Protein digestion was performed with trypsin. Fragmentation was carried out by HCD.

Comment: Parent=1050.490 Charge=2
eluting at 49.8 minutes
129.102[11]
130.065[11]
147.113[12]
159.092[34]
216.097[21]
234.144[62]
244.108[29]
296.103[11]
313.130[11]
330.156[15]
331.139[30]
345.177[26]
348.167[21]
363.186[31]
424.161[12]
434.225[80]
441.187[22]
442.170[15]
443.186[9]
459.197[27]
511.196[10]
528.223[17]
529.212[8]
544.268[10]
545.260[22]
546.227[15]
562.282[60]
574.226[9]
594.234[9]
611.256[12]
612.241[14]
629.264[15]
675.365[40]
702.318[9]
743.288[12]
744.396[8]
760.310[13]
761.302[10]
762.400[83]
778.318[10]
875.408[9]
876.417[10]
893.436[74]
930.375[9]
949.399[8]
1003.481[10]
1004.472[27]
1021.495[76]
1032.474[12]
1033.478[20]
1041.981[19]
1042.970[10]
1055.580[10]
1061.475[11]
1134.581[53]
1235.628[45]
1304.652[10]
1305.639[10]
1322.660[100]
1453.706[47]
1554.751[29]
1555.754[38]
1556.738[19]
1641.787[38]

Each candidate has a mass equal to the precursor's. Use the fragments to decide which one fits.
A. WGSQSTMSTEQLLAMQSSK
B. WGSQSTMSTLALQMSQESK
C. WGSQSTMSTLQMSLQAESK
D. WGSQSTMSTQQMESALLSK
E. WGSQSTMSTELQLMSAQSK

Option C, WGSQSTMSTLQMSLQAESK. Matched fragment ions of the b and y series: 13 for A, 15 for B, 20 for C, 13 for D and 13 for E.

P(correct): 98%
Peak annotations:
y12 1322.660
y7 762.400
y4 434.225
y9 1021.495
y8 893.436
y2 234.144
y5 562.282
y10 1134.581
y13 1453.706
y11 1235.628
y6 675.365
y14+i 1555.754
y15 1641.787
immonium W 159.092
y3 363.186
b3 331.139
y14 1554.751
b2 244.108
b4 459.197
y9-NH3 1004.472
y3-H2O 345.177
y5-NH3 545.260
b4-H2O 441.187
int(SQ) 216.097
precursor-NH3^2 1041.981
b5-H2O 528.223
b5 546.227
b4-NH3 442.170
b6-H2O 629.264
b7-H2O 760.310
y1 147.113
b3-H2O 313.130
b10-H2O 1061.475
y1-H2O 129.102
b7 778.318
y9-H2O 1003.481
y12-H2O 1304.652
y5-H2O 544.268
y8-NH3 876.417
y12-NH3 1305.639
y7-H2O 744.396